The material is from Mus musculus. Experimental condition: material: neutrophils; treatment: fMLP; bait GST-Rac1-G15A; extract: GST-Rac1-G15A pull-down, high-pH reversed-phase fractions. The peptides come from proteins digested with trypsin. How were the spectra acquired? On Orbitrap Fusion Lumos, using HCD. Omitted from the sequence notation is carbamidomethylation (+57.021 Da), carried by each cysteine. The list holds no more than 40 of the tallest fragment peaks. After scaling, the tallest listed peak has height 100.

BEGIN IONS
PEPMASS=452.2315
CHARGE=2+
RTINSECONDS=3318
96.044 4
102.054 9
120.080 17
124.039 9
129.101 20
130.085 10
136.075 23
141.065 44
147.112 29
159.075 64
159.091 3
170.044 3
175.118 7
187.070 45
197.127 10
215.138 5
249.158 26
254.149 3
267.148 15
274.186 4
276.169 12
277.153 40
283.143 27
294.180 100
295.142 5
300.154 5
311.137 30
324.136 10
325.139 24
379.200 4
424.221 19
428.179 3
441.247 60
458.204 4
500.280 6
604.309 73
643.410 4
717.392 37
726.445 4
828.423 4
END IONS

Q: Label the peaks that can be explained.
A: {"y1 +K": 147.112, "y2 +F": 294.180, "y3 +F": 441.247, "y4 +Y": 604.309, "y5 +I": 717.392, "b2 +GE": 187.070, "b3 +I": 300.154, "y1-H2O": 129.101, "y1-NH3": 130.085, "y2-H2O": 276.169, "y2-NH3": 277.153, "y3-NH3": 424.221, "y6-H2O": 828.423, "a2": 159.075, "internal FF-CO": 267.148, "internal YF-CO": 283.143, "internal FF": 295.142, "internal YF": 311.137, "internal YFF": 458.204, "imm. E": 102.054, "imm. F": 120.080, "imm. Y": 136.075}

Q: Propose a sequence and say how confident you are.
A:
1. GEIYFFK (0.99)

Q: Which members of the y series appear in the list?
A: y1, y2, y3, y4 and y5.

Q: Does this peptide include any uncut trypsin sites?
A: None.

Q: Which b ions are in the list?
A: b2 and b3.